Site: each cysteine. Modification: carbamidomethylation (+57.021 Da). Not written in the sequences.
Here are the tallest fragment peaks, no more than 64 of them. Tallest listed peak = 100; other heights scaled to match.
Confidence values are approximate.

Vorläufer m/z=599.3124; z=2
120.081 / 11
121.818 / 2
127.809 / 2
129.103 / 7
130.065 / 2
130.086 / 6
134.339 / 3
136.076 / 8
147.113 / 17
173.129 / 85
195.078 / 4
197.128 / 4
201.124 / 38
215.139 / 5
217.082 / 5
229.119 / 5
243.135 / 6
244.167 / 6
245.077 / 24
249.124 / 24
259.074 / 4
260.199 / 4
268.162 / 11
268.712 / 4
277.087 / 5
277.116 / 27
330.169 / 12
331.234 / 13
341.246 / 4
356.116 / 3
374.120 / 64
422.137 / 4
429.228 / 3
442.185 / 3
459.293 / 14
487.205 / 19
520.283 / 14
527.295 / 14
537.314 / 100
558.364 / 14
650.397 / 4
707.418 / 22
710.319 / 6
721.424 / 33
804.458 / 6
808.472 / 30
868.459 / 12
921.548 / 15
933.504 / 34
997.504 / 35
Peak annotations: 147.113 y(1) | 260.199 y(2) | 331.234 y(3) | 459.293 y(4) | 558.364 y(5) | 721.424 y(6) | 868.459 y(7) | 997.504 y(8) | 201.124 b(2) | 330.169 b(3) | 129.103 y(1)-H2O | 130.086 y(1)-NH3 | 804.458 y(7)-CH4SO | 933.504 y(8)-CH4SO | 173.129 a(2) | 136.076 imm(Y)
Peptide matches:
- SLEM[Oxidation]YVQALK | very high
Mods: oxidation on M4
Monoisotopic mass: 1196.6111 Da
Bonds covered: 8 of 9
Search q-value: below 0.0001
Source protein: Enoyl-CoA delta isomerase 1, mitochondrial (LOC113501328, A0A7E5WCV4)
Taxon: Trichoplusia ni
Residues the ladder does not order: S1-L2

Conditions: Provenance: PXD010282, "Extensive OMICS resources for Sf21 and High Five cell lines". Species in the dataset: Spodoptera frugiperda and Trichoplusia ni. Proteolytic enzyme: trypsin. Fragment m/z values are singly charged equivalents where a charge could be assigned, and as recorded otherwise.